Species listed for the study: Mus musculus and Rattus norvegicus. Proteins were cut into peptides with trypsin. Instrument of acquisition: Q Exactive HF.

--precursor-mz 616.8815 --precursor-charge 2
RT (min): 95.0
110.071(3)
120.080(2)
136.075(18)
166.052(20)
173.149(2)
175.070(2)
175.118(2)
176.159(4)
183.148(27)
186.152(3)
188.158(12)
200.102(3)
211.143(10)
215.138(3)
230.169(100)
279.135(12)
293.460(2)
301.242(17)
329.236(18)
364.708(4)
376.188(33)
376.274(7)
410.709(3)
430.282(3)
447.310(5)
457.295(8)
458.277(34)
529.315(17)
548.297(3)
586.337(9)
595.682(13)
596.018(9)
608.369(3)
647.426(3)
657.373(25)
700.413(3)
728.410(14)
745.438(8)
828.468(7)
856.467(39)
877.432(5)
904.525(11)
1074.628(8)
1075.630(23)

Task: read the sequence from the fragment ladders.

Charge 2+ and m/z 616.8815 put the neutral mass of the precursor at 1231.748 Da.

Stepping through the y ions from the C-terminus, beginning from water plus a proton (19.018):
y1 376.274: +357.256 = K(+229.16)
y2 447.310: +71.036 = A
y4 647.426: +200.116 = perhaps L/I + S, or T + V (order unknown)
y6 904.525: +257.099 = perhaps A + W, or E + Q (order unknown)
Final y -> MH+: 328.23 = V with the terminal +229.16

The b series is read from the N-terminus and starts from a proton (1.007):
b1 329.236: +328.229 = V with the terminal +229.16
b2 457.295: +128.059 = Q
b3 586.337: +129.042 = E

So far the sequence reads [TMT6plex]-VQE[200.116]AK[TMT6plex], with masses in place of the unread parts.

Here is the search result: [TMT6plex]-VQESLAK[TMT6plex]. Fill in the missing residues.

The gap of 200.116 is SL, calculated 200.116.
Its calculated mass is 1231.754 Da, and the precursor gives 1231.748.

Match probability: 95%
What each peak is: 376.274 [y1], 447.310 [y2], 647.426 [y4], 904.525 [y6], 329.236 [b1], 457.295 [b2], 586.337 [b3], 430.282 [y2-NH3], 301.242 [a1], 608.369 [precursor-NH3++], 230.169 [whole tag]